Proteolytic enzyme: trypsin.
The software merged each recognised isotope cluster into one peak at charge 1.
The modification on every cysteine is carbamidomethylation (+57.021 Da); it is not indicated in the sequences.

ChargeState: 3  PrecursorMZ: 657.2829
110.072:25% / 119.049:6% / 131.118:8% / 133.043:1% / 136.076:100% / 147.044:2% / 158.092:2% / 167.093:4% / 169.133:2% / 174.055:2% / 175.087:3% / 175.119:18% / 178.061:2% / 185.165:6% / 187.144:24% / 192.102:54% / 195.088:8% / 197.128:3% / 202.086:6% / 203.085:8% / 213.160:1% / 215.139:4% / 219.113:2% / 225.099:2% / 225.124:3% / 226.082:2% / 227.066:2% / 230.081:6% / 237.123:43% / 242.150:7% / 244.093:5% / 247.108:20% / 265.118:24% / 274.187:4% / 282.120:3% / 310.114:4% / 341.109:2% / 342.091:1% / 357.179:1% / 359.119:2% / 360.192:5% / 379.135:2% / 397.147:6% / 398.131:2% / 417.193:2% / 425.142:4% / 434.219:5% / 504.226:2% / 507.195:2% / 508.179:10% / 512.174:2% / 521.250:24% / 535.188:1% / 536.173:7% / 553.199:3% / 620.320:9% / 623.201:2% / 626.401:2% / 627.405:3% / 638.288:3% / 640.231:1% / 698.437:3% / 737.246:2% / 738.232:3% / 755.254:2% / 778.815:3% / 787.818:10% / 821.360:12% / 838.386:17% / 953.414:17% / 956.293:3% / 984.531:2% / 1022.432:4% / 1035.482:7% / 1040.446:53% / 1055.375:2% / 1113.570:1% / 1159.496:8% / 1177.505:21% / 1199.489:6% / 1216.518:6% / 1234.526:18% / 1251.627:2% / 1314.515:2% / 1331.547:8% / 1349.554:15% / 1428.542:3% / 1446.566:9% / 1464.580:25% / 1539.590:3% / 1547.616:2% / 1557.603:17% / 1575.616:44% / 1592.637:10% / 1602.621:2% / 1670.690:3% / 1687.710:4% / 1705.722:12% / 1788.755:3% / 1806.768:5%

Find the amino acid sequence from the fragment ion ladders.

The uncharged mass of the precursor at m/z 657.2829 (3+) is 1968.827 Da.

y series read C-terminus first; origin at water plus a proton (19.018):
y1 175.119: +156.101 = R
y2 274.187: +99.068 = V
y3 434.219: +160.032 = C(+57.02)
y4 521.250: +87.031 = S
y5 620.320: +99.070 = V
y? 838.386: +218.066 = tentatively A + M(+15.99), or M + S, order unknown
y? 953.414: +115.028 = D
y? 1040.446: +87.032 = S
y? 1177.505: +137.059 = H
y? 1234.526: +57.021 = G
y? 1349.554: +115.028 = D
y? 1464.580: +115.026 = D
y? 1592.637: +128.057 = Q
y? 1705.722: +113.085 = L/I
y? 1806.768: +101.046 = T
From the final y ion to the whole peptide (MH+): 163.07 = Y

Together the steps give YTLQDDGHSD[218.066 Da]VSCVR, with each open stretch written as its mass. Leu and Ile weigh the same, so both are written L.

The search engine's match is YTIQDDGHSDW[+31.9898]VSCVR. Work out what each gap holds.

- W[+31.9898]: calculated 218.069, observed 218.066
Its calculated mass is 1968.827 Da, and the precursor gives 1968.827.

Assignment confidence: probable
Fragment assignments:
imm. H	110.072
imm. C(cam)	133.043
imm. Y	136.076
y1-NH3	158.092
internal GH-CO	167.093
y1	175.119
internal TI-CO	187.144
internal GH	195.088
internal TI-H2O	197.128
internal TI	215.139
internal HS	225.099
a2	237.123
internal IQ	242.150
internal QD	244.093
b2-H2O	247.108
b2	265.118
y2	274.187
internal GHS	282.120
internal DGH	310.114
internal IQD	357.179
internal QDD	359.119
b3-H2O	360.192
internal DGHS	397.147
y3-NH3	417.193
internal DDGH	425.142
y3	434.219
y4-NH3	504.226
y4	521.250
y5	620.320
y13-H2O^2	787.818
y6-NH3	821.360
y6	838.386
y7	953.414
y8-H2O	1022.432
y8	1040.446
y9-H2O	1159.496
y9	1177.505
y10-H2O	1216.518
y10	1234.526
y11-H2O	1331.547
y11	1349.554
y12-H2O	1446.566
y12	1464.580
y13-NH3	1575.616
y13	1592.637
y14-H2O	1687.710
y14	1705.722
y15-H2O	1788.755
y15	1806.768